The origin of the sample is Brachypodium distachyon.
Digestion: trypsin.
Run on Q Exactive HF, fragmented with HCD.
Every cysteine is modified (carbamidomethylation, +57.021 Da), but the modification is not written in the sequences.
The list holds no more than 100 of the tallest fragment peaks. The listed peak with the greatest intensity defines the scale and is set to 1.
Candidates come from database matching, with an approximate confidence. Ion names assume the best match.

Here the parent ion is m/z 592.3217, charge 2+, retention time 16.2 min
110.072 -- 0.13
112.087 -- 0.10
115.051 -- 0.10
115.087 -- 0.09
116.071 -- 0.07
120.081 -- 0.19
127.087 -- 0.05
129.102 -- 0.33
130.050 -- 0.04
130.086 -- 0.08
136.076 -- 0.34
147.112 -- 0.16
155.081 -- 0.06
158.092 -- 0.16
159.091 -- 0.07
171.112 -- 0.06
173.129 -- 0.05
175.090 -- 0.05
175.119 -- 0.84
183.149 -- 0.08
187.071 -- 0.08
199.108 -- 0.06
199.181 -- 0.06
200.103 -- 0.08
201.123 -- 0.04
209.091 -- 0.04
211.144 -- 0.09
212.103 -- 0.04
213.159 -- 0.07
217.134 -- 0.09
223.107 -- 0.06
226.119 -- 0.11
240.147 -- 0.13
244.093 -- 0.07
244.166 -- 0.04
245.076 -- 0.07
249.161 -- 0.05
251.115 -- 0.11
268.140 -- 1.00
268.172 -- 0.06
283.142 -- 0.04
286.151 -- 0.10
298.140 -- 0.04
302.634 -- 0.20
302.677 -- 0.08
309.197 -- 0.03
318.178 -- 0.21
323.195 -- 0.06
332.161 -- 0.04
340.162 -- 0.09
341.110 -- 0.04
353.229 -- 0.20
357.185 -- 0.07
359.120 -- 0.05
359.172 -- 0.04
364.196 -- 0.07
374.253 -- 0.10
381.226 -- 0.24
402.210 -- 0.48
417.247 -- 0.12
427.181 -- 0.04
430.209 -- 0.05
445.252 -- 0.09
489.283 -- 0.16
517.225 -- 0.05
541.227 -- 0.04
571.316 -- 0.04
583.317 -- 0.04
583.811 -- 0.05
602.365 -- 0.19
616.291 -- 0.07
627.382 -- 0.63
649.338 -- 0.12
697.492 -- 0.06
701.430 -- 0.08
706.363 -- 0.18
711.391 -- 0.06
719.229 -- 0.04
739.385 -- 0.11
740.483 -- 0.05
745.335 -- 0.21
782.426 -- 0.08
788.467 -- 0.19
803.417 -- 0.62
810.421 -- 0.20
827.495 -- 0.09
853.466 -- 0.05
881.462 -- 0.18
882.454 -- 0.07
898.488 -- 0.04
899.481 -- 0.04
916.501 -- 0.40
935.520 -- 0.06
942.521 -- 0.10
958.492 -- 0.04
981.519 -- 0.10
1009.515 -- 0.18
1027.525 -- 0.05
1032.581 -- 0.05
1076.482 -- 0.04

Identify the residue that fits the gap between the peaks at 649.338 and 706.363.
Subtraction gives 57.025, which matches the residue mass of glycine (G) (57.021).

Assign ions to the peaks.
ion	m/z
R-NH3 immonium	112.087
int. GG	115.051
F immonium	120.081
int. PG-CO	127.087
int. PG	155.081
y1-NH3	158.092
y1	175.119
int. LP-CO	183.149
int. AQ	200.103
int. LP	211.144
int. PGG	212.103
a2	240.147
b2-NH3	251.115
b2	268.140
y2-NH3	286.151
a3	353.229
y3-NH3	357.185
int. PGGF	359.172
b3-NH3	364.196
b3	381.226
y8++	402.210
int. PGGFA	430.209
y4	445.252
precursor-H2O++	583.317
precursor-NH3++	583.811
y6	649.338
y7	706.363
a7	711.391
b7	739.385
a8	782.426
y8	803.417
b8	810.421
a9	853.466
b9	881.462
y9-NH3	899.481
y9	916.501
b10	1009.515

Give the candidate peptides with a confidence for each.
[Gln->pyro-Glu]-QRLPGGFAAQR
Estimated probability: 99%
Alternatives: none

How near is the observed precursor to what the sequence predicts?
That is an error of +2.6 ppm, since the calculated m/z is 592.3202.

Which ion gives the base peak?
The peak at m/z 268.140 is the ion b2, which here means the first 2 residues (QR), charge 1+.

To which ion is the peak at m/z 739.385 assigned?
m/z 739.385 = b7; the first 7 residues (QRLPGGF), charge 1+.

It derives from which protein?
Small ribosomal subunit protein uS9c (LOC100832075, I1GMV8), residues 88 to 98.